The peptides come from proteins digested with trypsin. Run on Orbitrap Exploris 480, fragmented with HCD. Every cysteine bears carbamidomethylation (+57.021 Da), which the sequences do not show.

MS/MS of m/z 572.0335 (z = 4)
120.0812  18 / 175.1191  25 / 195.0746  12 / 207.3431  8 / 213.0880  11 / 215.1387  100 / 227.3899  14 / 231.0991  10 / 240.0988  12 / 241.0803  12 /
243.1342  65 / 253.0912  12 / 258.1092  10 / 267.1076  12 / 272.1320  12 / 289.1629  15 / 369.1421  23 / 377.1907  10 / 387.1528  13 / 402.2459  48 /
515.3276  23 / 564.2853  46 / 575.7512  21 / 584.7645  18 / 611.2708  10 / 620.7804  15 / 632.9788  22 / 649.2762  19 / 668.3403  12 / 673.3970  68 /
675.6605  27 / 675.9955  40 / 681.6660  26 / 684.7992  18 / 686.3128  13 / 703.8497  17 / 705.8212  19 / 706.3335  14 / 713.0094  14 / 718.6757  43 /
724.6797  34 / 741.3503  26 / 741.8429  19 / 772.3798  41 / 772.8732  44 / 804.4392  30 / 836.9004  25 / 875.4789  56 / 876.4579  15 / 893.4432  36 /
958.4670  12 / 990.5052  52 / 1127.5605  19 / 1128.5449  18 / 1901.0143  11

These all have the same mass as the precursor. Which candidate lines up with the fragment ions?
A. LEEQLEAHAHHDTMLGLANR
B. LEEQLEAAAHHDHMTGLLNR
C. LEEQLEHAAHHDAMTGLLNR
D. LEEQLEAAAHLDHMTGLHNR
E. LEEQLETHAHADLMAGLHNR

It's C: LEEQLEHAAHHDAMTGLLNR. Matched b and y ions by option: 14 for A, 13 for B, 20 for C, 8 for D and 8 for E.

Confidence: firm
Labelled peaks: 175.1191 -> y_1, 289.1629 -> y_2, 402.2459 -> y_3, 515.3276 -> y_4, 673.3970 -> y_6, 804.4392 -> y_7, 875.4789 -> y_8, 990.5052 -> y_9, 1127.5605 -> y_10, 564.2853 -> y_10++, 668.3403 -> y_12++, 703.8497 -> y_13++, 772.3798 -> y_14++, 836.9004 -> y_15++, 893.4432 -> y_16++, 681.6660 -> y_18+++, 724.6797 -> y_19+++, 243.1342 -> b_2, 705.8212 -> b_12++, 741.3503 -> b_13++, 272.1320 -> y_2-NH3, 215.1387 -> a_2, 240.0988 -> EQ-H2O internal, 253.0912 -> HD internal, 258.1092 -> EQ internal, 267.1076 -> EH internal, 369.1421 -> EEQ-H2O internal, 387.1528 -> EEQ internal